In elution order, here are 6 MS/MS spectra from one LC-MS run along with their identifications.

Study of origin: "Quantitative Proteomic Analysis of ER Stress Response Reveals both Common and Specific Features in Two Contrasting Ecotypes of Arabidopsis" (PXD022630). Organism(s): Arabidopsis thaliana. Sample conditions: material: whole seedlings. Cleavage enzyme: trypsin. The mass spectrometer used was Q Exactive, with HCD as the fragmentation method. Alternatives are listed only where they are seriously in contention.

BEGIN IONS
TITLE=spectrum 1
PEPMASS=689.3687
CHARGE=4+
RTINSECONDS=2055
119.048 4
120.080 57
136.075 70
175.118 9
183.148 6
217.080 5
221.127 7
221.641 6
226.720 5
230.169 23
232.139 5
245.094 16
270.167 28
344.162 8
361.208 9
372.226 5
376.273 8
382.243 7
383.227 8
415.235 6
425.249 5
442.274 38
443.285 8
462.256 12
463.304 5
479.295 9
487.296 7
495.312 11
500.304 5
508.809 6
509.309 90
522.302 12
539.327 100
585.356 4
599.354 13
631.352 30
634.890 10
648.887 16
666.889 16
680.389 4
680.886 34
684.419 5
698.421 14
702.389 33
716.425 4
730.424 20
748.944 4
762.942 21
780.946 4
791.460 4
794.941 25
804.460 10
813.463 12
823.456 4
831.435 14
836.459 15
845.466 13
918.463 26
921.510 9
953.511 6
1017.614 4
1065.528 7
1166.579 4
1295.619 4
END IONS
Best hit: (+229.16)-MTPTK(+229.16)PM(+15.99)VVETFSEYPPLGR
Assignment confidence: very strong, 99%
Molecular formula: C119[13C]8H202N26[15N]2O35S2 | Calculated mass: 2753.4538 Da | Mass error: -2.9 ppm
Assigned peaks: 120.080 = imm F, 136.075 = imm Y, 175.118 = y1, 217.080 = int(SE), 221.641 = y4^2+, 230.169 = tag ion, 232.139 = y2, 245.094 = int(PM(+15.99)), 270.167 = y5^2+, 344.162 = int(PM(+15.99)V), 361.208 = b1, 425.249 = y4-17, 442.274 = y4, 443.285 = y4 iso1, 462.256 = b2, 500.304 = b5-18^2+, 509.309 = b5^2+, 522.302 = y5-17, 539.327 = y5, 631.352 = b7^2+, 680.886 = b8^2+, 702.389 = y6, 730.424 = b9^2+, 794.941 = b10^2+, 831.435 = y7, 836.459 = b11-18^2+, 845.466 = b11^2+, 918.463 = y8, 953.511 = b13-18^2+, 1017.614 = b5, 1065.528 = y9, 1166.579 = y10, 1295.619 = y11

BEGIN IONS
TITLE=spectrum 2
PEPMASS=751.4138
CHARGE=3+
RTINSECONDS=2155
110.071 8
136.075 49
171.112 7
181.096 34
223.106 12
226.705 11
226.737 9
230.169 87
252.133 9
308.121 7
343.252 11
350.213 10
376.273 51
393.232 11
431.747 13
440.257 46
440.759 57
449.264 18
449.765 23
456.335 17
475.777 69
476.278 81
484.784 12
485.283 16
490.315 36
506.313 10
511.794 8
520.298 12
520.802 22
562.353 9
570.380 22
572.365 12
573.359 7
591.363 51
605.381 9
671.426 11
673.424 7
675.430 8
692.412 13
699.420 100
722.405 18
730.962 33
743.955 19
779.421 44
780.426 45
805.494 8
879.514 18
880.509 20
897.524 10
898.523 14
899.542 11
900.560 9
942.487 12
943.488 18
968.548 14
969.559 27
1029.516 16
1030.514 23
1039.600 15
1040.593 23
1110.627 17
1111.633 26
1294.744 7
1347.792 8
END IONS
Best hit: (+229.16)-IINEPTAAALSYGMTNK(+229.16)
Assignment confidence: very strong, 99%
Molecular formula: C94[13C]8H168N22[15N]2O30S | Calculated mass: 2251.2288 Da | Mass error: -4.1 ppm
Assigned peaks: 136.075 = imm Y, 230.169 = tag ion, 308.121 = int(SYG), 343.252 = b1, 376.273 = y1, 456.335 = b2, 490.315 = y2, 570.380 = b3, 573.359 = y3-18, 591.363 = y3, 671.426 = a4, 699.420 = b4, 722.405 = y4, 779.421 = y5, 879.514 = b6-18, 897.524 = b6, 942.487 = y6, 968.548 = b7, 1029.516 = y7, 1039.600 = b8, 1110.627 = b9

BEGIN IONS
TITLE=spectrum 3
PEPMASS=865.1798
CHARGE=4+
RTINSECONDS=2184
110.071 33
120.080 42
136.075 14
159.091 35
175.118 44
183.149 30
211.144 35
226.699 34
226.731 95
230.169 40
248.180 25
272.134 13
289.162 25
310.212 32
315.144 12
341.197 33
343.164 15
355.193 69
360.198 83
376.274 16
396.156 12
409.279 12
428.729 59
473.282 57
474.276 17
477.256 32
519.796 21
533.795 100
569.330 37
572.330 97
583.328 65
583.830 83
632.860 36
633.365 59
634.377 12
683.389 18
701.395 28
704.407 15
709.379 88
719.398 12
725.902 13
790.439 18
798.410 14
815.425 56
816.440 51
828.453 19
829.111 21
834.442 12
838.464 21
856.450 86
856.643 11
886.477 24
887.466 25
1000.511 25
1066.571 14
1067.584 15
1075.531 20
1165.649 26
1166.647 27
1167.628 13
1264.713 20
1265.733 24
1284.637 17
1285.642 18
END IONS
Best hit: (+229.16)-LNDHFPLVVWQTGSGTQSNM(+15.99)NANEVIANR
Assignment confidence: very strong, 99%
Molecular formula: C146[13C]4H234N43[15N]O48S | Calculated mass: 3456.7047 Da | Mass error: -4.2 ppm
Assigned peaks: 110.071 = imm H, 120.080 = imm F, 159.091 = imm W, 175.118 = y1, 183.149 = int(PL-28), 211.144 = int(PL), 230.169 = tag ion, 272.134 = y2-17, 289.162 = y2, 310.212 = int(PLV), 315.144 = int(WQ), 343.164 = y3-17, 355.193 = b4^2+, 360.198 = y3, 409.279 = int(PLVV), 428.729 = b5^2+, 473.282 = y4, 477.256 = b6^2+, 533.795 = b7^2+, 572.330 = b3, 583.328 = b8^2+, 583.830 = b8^2+ iso1, 632.860 = b9^2+, 683.389 = y6-18, 701.395 = y6, 709.379 = b4, 725.902 = b10^2+, 798.410 = y7-17, 815.425 = y7, 816.440 = y7 iso1, 828.453 = a5, 856.450 = b5, 886.477 = y8, 887.466 = y8 iso1, 1000.511 = y9, 1066.571 = b7, 1067.584 = b7 iso1, 1165.649 = b8, 1166.647 = b8 iso1, 1264.713 = b9, 1265.733 = b9 iso1, 1284.637 = y12-64, 1285.642 = y12-64 iso1

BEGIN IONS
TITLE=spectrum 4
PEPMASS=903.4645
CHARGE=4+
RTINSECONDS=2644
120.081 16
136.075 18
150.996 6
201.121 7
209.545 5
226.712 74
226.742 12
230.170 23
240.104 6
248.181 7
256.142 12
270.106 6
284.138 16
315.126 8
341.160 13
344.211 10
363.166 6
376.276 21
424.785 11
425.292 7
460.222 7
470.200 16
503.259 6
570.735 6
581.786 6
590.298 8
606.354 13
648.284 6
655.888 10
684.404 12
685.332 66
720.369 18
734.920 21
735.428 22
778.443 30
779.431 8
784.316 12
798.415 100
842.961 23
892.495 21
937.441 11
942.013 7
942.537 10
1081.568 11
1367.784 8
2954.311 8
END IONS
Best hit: (+229.16)-NPEDIPWGEAGADFVVESTGVFTDK(+229.16)DK(+229.16)
Assignment confidence: very strong, 99%
Molecular formula: C154[13C]12H251N34[15N]3O52 | Calculated mass: 3609.8447 Da | Mass error: -4.4 ppm
Assigned peaks: 120.081 = imm F, 230.170 = tag ion, 256.142 = int(PW-28), 284.138 = int(PW), 315.126 = int(GEAG), 341.160 = int(PWG), 344.211 = b1, 376.276 = y1, 424.785 = y3^2+, 425.292 = y3^2+ iso1, 470.200 = int(PWGE), 606.354 = y6^2+, 655.888 = y7^2+, 684.404 = y8^2+, 685.332 = b4, 734.920 = y9^2+, 735.428 = y9^2+ iso1, 778.443 = y10^2+, 798.415 = b5, 842.961 = y11^2+, 892.495 = y12^2+, 942.013 = y13^2+, 1081.568 = b7, 1367.784 = y8

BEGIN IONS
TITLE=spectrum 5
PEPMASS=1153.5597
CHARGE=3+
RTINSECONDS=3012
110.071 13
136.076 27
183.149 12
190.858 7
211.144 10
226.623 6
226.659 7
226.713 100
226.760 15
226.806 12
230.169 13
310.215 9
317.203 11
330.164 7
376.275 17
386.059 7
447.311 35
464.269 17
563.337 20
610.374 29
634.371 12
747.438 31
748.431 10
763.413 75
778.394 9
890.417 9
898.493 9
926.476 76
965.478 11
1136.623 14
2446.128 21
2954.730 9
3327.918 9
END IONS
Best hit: (+229.16)-SFVAEYPIVSIEDPFDQDDWEHYAK(+229.16)
Assignment confidence: very strong, 99%
Molecular formula: C155[13C]8H230N32[15N]2O49 | Calculated mass: 3457.6760 Da | Mass error: -5.4 ppm
Assigned peaks: 110.071 = imm H, 136.076 = imm Y, 183.149 = int(PI-28), 211.144 = int(PI), 230.169 = tag ion, 310.215 = int(PIV), 317.203 = b1, 330.164 = int(SIE), 376.275 = y1, 447.311 = y2, 464.269 = b2, 563.337 = b3, 610.374 = y3, 634.371 = b4, 747.438 = y4, 748.431 = y4 iso1, 763.413 = b5, 890.417 = y12^2+, 898.493 = a6, 926.476 = b6, 1136.623 = b8

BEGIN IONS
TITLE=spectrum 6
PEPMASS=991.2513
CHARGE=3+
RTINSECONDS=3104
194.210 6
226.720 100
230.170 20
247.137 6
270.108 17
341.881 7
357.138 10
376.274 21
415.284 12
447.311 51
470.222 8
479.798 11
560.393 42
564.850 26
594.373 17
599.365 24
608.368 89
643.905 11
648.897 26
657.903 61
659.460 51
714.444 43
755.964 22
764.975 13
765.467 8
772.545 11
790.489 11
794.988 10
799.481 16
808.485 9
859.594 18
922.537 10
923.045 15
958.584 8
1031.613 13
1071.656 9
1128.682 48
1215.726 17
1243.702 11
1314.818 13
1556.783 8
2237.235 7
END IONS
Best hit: (+229.16)-K(+229.16)LEELGSVLTSLDPGDSIVIAK(+229.16)
Assignment confidence: very strong, 99%
Molecular formula: C125[13C]12H234N27[15N]3O41 | Calculated mass: 2970.7461 Da | Mass error: -4.7 ppm
Assigned peaks: 230.170 = tag ion, 270.108 = int(DPG), 357.138 = int(PGDS), 376.274 = y1, 415.284 = b3^2+, 447.311 = y2, 470.222 = int(PGDSI), 479.798 = b4^2+, 560.393 = y3, 564.850 = b6^2+, 599.365 = b7-18^2+, 608.368 = b7^2+, 648.897 = b8-18^2+, 657.903 = b8^2+, 659.460 = y4, 714.444 = b9^2+, 755.964 = b10-18^2+, 764.975 = b10^2+, 765.467 = b10^2+ iso1, 772.545 = y5, 799.481 = b11-18^2+, 808.485 = b11^2+, 922.537 = b13^2+, 923.045 = b13^2+ iso1, 958.584 = b4, 1031.613 = y8, 1128.682 = b6, 1215.726 = b7, 1243.702 = y10